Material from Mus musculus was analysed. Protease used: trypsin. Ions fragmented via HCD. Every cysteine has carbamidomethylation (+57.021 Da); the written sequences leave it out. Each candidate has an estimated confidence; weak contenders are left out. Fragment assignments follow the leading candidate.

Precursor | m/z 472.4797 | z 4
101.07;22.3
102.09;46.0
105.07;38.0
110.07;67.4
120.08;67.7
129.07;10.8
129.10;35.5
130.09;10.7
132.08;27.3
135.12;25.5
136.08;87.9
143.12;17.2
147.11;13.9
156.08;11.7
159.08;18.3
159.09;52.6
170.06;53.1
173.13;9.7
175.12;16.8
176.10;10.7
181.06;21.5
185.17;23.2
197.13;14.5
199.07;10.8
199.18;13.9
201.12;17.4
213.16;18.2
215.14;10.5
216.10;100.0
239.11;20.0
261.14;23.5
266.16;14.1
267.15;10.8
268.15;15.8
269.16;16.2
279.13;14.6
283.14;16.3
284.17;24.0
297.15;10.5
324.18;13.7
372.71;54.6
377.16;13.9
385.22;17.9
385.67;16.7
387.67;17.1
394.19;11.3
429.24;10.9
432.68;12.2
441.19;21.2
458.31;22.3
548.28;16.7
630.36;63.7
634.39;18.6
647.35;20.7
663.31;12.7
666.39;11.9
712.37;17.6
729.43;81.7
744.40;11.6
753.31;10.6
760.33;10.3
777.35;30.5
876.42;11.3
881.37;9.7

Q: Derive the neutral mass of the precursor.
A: Result 1885.890 Da; calc: (m/z − 1.00728) × 4.

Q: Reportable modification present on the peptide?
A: No modification to report.

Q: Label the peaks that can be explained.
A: 101.07: immonium Q; 110.07: immonium H; 120.08: immonium F; 129.10: y1-H2O+; 130.09: y1-NH3+; 136.08: immonium Y; 147.11: y1+; 159.09: immonium W; 266.16: y2-H2O+; 284.17: y2+; 377.16: b6-NH3++; 385.22: y3+; 385.67: b6++; 441.19: b7-NH3++; 548.28: y4+; 663.31: y5+; 753.31: b6-NH3+; 760.33: y6-NH3+; 777.35: y6+; 876.42: y7+; 881.37: b7-NH3+

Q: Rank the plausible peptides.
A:
#1 WFHNGQQIVNDYTHK [very strong, 99%]